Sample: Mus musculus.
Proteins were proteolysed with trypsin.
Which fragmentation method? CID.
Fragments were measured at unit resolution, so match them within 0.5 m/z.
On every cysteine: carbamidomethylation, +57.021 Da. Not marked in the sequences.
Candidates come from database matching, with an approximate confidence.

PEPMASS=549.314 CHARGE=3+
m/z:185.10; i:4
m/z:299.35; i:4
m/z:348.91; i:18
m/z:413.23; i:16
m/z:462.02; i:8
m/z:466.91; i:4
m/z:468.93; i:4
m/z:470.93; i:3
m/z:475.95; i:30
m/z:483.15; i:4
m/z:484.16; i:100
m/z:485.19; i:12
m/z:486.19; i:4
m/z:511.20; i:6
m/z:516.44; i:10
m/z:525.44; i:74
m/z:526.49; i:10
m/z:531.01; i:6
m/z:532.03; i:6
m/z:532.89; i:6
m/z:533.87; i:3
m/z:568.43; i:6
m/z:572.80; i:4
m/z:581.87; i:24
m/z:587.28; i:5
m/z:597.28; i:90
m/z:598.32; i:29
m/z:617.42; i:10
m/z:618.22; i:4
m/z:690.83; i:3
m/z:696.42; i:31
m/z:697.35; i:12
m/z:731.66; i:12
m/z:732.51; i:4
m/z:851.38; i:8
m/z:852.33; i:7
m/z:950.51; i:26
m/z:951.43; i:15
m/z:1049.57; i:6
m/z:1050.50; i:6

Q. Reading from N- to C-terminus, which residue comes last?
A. K = lysine.

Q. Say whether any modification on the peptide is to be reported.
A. Yes, it is modified: oxidation on M13 and a heavy SILAC label on K15.

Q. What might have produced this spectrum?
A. {"ALTGHLEEVVLAM(ox)LK(+6)": "almost certain, 99%"}

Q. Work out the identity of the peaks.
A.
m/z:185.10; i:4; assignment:b2
m/z:299.35; i:4; assignment:y5^2
m/z:348.91; i:18; assignment:y6^2
m/z:413.23; i:16; assignment:y3
m/z:462.02; i:8; assignment:?
m/z:466.91; i:4; assignment:b9-H2O^2
m/z:468.93; i:4; assignment:?
m/z:470.93; i:3; assignment:?
m/z:475.95; i:30; assignment:b9^2
m/z:483.15; i:4; assignment:?
m/z:484.16; i:100; assignment:y4
m/z:485.19; i:12; assignment:y4 isotope
m/z:486.19; i:4; assignment:?
m/z:511.20; i:6; assignment:?
m/z:516.44; i:10; assignment:b10-H2O^2
m/z:525.44; i:74; assignment:b10^2
m/z:526.49; i:10; assignment:?
m/z:531.01; i:6; assignment:?
m/z:532.03; i:6; assignment:?
m/z:532.89; i:6; assignment:?
m/z:533.87; i:3; assignment:?
m/z:568.43; i:6; assignment:?
m/z:572.80; i:4; assignment:b11-H2O^2
m/z:581.87; i:24; assignment:b11^2
m/z:587.28; i:5; assignment:?
m/z:597.28; i:90; assignment:y5
m/z:598.32; i:29; assignment:y5 isotope
m/z:617.42; i:10; assignment:b12^2
m/z:618.22; i:4; assignment:?
m/z:690.83; i:3; assignment:b13^2
m/z:696.42; i:31; assignment:y6
m/z:697.35; i:12; assignment:y6 isotope
m/z:731.66; i:12; assignment:y13^2
m/z:732.51; i:4; assignment:?
m/z:851.38; i:8; assignment:b8
m/z:852.33; i:7; assignment:?
m/z:950.51; i:26; assignment:b9
m/z:951.43; i:15; assignment:b9 isotope
m/z:1049.57; i:6; assignment:b10
m/z:1050.50; i:6; assignment:?

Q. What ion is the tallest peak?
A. The peak at m/z 484.16 is the ion y4, which here means the last 4 residues (AMLK), charge 1+.

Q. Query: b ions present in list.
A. b2, b8, b9, b10, b11, b12 and b13.